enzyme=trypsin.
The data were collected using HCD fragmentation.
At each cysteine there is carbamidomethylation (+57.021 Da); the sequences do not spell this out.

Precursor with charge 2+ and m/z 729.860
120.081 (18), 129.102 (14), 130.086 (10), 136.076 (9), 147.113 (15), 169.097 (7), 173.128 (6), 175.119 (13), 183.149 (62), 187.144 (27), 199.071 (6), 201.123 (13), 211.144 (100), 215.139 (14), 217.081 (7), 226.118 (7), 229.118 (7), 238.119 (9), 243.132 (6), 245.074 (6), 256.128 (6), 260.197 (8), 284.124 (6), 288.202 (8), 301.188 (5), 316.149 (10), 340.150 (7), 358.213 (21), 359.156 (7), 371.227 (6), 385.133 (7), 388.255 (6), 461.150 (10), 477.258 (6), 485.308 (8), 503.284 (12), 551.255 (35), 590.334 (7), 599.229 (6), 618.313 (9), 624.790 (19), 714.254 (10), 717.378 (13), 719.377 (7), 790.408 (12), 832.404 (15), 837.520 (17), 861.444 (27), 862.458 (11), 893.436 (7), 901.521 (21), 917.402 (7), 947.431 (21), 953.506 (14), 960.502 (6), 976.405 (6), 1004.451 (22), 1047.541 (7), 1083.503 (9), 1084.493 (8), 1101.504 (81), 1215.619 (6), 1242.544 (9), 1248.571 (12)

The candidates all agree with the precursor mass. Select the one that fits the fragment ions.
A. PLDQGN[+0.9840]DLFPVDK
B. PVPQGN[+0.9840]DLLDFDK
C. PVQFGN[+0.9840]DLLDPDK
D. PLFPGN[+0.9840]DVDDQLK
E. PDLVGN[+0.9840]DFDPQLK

Answer: D, PLFPGN[+0.9840]DVDDQLK.

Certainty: 90%
Ion assignments: y(1) 147.11, y(2) 260.20, y(3) 388.26, y(4) 503.28, y(5) 618.31, y(6) 717.38, y(7) 832.40, y(8) 947.43, y(9) 1004.45, y(10) 1101.50, y(10)++ 551.26, y(11) 1248.57, y(11)++ 624.79, b(2) 211.14, b(3) 358.21, y(1)-H2O 129.10, y(1)-NH3 130.09, y(3)-NH3 371.23, y(10)-H2O 1083.50, a(2) 183.15, int. PGN[+0.9840]D 385.13, int. PGN[+0.9840]DVD 599.23, immonium F 120.08